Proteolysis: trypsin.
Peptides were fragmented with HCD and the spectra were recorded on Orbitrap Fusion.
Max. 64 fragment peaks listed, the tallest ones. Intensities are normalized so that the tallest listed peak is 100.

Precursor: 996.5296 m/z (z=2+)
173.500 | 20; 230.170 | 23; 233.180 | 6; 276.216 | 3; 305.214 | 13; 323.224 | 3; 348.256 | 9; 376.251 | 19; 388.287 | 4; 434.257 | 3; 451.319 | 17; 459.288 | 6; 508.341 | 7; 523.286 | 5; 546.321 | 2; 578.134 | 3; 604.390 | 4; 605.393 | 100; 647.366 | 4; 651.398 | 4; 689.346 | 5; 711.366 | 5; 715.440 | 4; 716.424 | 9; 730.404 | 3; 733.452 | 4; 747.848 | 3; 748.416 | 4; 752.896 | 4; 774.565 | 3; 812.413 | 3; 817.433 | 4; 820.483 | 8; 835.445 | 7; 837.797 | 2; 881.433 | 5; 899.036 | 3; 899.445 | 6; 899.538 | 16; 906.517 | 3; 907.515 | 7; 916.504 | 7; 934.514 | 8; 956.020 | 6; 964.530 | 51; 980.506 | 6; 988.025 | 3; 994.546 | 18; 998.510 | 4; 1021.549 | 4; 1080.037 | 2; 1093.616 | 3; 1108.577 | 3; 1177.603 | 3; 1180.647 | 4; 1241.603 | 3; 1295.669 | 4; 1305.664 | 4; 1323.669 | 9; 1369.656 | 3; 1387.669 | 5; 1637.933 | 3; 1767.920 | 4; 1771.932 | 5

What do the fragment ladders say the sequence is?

The uncharged mass of the precursor at m/z 996.5296 (2+) is 1991.045 Da.

With water plus a proton (19.018) as the starting point, the y ladder from the C-terminus reads:
y1 451.319: +432.301 = K(+304.21)
y2 508.341: +57.022 = G
y3 605.393: +97.052 = P
y4 733.452: +128.059 = Q
y5 820.483: +87.031 = S
y6 907.515: +87.032 = S
y7 994.546: +87.031 = S
y8 1093.616: +99.070 = V
y9 1180.647: +87.031 = S
Remainder from the last y ion to MH+: 811.40 = an unresolved gap

The b ions, taken from the N-terminus, build up from a proton (1.007):
b1 376.251: +375.244 = A with the terminal +304.21
b2 523.286: +147.035 = M(+15.99)
b4 711.366: +188.080 = a gap, perhaps G + M, or S + T
b5 812.413: +101.047 = T
b6 899.445: +87.032 = S
b7 998.510: +99.065 = V
b 1387.669: +389.159 = an unresolved gap
Step from the final b ion to the whole peptide (MH+ - H2O): 586.37 = an unresolved gap

What the steps support is (+304.21)-AM(+15.99){188.080}TSVSSSQPGK(+304.21); they leave the rest open.

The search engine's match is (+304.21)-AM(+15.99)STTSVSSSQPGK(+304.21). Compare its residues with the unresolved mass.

188.080 Da is ST, whose residues add up to 188.080.
Calculated mass 1991.049 Da; observed 1991.045 Da.

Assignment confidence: 99%
Peak identities: [(605.393, "y3"), (964.530, "parent-CH4SO 2+"), (376.251, "b1"), (994.546, "y7"), (451.319, "y1"), (305.214, "whole tag"), (1323.669, "b11-CH4SO"), (348.256, "a1"), (716.424, "y4-NH3"), (934.514, "b7-CH4SO"), (820.483, "y5"), (835.445, "b6-CH4SO"), (907.515, "y6"), (508.341, "y2"), (459.288, "b2-CH4SO"), (899.445, "b6"), (980.506, "b7-H2O"), (523.286, "b2"), (711.366, "b4"), (881.433, "b6-H2O"), (1387.669, "b11"), (748.416, "b5-CH4SO"), (647.366, "b4-CH4SO"), (1180.647, "y9"), (733.452, "y4"), (998.510, "b7"), (1021.549, "b8-CH4SO"), (715.440, "y4-H2O"), (812.413, "b5"), (1093.616, "y8"), (1241.603, "b10-H2O"), (988.025, "parent-NH3 2+"), (1369.656, "b11-H2O"), (1108.577, "b9-CH4SO"), (546.321, "b3-CH4SO")]